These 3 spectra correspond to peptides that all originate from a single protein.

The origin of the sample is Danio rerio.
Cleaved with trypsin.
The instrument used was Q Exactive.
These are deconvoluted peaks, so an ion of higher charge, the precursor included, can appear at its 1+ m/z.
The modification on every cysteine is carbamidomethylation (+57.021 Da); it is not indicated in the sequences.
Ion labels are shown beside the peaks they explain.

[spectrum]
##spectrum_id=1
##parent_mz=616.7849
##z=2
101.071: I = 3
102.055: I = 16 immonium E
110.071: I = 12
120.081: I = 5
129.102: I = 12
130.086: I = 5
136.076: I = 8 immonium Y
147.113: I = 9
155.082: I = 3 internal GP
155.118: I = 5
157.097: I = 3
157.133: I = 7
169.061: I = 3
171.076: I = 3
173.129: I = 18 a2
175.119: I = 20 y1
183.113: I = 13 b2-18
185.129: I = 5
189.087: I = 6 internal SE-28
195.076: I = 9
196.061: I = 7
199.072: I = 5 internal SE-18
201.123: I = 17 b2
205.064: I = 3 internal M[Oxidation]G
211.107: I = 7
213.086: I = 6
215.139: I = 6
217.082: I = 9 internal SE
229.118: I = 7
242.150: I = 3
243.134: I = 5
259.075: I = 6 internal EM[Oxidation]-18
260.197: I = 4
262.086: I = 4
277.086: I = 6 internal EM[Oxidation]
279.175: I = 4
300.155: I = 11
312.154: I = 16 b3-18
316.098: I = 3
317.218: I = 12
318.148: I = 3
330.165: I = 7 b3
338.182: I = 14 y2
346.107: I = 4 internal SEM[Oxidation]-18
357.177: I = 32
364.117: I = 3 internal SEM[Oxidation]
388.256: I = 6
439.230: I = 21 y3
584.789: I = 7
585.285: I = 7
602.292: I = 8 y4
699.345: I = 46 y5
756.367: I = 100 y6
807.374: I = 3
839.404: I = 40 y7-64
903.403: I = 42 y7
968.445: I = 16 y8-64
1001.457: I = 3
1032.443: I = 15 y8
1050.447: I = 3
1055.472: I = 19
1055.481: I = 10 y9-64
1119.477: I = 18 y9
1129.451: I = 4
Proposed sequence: LSEM[Oxidation]GPYTYR
Confidence: 99%
Not ruled out: nothing close

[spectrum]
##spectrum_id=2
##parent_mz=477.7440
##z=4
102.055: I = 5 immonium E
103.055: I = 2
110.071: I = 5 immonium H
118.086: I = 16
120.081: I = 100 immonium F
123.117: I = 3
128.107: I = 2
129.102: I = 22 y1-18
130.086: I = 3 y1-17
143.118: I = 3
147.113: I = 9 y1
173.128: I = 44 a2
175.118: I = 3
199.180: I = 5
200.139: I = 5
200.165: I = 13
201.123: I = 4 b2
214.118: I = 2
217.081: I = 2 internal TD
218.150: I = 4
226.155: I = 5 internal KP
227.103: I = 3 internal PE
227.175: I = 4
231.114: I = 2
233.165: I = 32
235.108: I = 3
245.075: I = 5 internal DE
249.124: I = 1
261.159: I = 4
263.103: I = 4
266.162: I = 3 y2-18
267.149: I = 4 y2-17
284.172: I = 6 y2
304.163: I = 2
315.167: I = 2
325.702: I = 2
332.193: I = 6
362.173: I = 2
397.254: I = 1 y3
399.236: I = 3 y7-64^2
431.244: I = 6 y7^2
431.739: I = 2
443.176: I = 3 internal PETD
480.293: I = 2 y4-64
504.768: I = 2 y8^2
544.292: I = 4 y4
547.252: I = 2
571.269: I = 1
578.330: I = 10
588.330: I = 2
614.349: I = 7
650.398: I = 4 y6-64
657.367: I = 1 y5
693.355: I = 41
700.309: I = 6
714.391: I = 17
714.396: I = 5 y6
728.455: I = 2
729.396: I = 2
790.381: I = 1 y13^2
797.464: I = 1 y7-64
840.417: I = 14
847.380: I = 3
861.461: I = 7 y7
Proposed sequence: SIKPETDEFFGLM[Oxidation]LHK
Confidence: 99%
Not ruled out: nothing close

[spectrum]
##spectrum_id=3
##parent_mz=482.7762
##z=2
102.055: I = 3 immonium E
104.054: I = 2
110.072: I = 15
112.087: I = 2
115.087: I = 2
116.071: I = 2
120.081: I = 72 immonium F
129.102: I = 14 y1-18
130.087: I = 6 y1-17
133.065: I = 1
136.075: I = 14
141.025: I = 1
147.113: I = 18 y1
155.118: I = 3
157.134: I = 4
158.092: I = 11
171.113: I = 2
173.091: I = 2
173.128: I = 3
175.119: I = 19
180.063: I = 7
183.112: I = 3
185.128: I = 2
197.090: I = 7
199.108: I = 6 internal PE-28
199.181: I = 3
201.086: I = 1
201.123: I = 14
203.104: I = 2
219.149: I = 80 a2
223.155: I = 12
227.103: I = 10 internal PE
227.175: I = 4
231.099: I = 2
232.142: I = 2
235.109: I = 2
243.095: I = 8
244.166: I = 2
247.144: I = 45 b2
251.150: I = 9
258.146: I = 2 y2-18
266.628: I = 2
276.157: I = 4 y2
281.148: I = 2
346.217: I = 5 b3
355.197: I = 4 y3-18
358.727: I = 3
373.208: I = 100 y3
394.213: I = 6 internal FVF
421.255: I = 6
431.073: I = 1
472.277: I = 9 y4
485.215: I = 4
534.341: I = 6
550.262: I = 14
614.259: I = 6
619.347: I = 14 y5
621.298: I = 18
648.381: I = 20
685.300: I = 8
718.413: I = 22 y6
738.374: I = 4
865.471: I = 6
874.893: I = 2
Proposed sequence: VFVFVPEK
Confidence: 90%
Not ruled out: nothing close

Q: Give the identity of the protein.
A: Lysosome membrane protein 2 isoform X1 (scarb2b, A0A2R8Q7M1).

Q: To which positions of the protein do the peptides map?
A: LSEMGPYTYR (86-95), VFVFVPEK (119-126), SIKPETDEFFGLMLHK (195-210).

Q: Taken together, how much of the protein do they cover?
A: Out of 523 residues, 34; that is 7%.